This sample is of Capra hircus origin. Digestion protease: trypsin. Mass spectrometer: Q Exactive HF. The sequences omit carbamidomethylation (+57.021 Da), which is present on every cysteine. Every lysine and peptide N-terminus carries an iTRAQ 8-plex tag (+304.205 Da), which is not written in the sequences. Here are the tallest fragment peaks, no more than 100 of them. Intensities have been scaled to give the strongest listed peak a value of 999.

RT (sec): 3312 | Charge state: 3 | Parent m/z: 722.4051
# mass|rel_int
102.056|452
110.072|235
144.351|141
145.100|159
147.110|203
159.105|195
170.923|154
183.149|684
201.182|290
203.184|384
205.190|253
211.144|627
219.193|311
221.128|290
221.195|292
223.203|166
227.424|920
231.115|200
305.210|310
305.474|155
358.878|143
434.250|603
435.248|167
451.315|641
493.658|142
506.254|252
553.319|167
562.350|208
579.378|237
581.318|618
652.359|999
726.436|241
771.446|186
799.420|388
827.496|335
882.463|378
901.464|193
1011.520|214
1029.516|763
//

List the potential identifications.
1) EFAFTEPLVTFQK (prob. 99%)

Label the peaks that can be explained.
immonium E 102.056, internal PL-28 183.149, internal PL 211.144, intact tag 305.210, b1 434.250, y1 451.315, a2 553.319, y2-17 562.350, y2 579.378, b2 581.318, b3 652.359, y3 726.436, b4 799.420, y4 827.496, b5-18 882.463, b6-18 1011.520, b6 1029.516

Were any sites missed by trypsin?
No site was missed.

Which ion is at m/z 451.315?
m/z 451.315: y1, the last residue (K), charge 1+.